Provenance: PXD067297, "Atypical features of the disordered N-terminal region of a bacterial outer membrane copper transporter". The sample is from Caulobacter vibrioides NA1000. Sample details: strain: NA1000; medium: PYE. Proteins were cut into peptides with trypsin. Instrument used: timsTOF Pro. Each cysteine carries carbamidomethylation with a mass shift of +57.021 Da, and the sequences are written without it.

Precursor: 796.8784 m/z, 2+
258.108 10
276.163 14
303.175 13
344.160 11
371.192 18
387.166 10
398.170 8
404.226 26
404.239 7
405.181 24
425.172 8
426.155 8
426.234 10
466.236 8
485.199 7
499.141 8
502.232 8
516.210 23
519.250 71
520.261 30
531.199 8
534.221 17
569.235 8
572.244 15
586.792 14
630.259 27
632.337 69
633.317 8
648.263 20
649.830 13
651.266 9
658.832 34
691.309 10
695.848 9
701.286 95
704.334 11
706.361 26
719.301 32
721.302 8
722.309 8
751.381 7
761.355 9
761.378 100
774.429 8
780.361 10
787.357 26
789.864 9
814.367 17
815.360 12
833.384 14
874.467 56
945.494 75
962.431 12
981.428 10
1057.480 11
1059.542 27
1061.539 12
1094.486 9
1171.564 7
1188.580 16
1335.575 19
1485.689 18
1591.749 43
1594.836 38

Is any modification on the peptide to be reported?
Negative.

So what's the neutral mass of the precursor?
From (m/z − 1.00728) × 2 we get 1591.742 Da.

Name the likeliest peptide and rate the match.
EFQENALEIDQTR, 0.99

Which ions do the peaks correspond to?
258.108: int QE
276.163: y2+
387.166: b3-H2O+
404.226: y3+
405.181: b3+
502.232: y4-NH3+
516.210: b4-H2O+
519.250: y4+
534.221: b4+
630.259: b5-H2O+
632.337: y5+
648.263: b5+
649.830: y11-H2O++
658.832: y11++
691.309: a6+
701.286: b6-H2O+
719.301: b6+
761.378: y6+
814.367: b7-H2O+
815.360: b7-NH3+
874.467: y7+
945.494: y8+
1057.480: b9-NH3+
1059.542: y9+
1171.564: y10-NH3+
1188.580: y10+